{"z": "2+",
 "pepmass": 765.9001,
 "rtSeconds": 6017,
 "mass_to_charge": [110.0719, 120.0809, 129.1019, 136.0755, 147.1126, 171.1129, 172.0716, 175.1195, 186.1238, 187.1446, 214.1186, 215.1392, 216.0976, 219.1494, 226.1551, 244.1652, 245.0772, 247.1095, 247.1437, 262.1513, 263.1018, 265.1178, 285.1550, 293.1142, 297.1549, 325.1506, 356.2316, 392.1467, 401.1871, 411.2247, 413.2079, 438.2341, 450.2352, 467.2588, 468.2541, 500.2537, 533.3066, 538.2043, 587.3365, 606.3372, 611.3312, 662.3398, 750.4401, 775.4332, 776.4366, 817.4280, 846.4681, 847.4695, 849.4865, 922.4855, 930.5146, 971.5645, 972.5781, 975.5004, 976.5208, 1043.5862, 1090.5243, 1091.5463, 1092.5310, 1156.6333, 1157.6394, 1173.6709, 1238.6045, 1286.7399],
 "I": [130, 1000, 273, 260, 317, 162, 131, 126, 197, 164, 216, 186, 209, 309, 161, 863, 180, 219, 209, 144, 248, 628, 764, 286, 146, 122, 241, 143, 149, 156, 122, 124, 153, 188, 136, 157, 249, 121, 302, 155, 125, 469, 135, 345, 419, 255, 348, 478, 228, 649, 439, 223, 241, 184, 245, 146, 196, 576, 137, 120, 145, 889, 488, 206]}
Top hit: VFTNFPDVTVTYK (confidence 0.60)
Labelled peaks: 120.0809 is immonium F, 922.4855 is y(8), 147.1126 is y(1), 219.1494 is a(2), 129.1019 is y(1)-H2O, 136.0755 is immonium Y, 247.1437 is b(2), 411.2247 is y(3)

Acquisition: Protease for the digest: trypsin. Precursors were fragmented using HCD.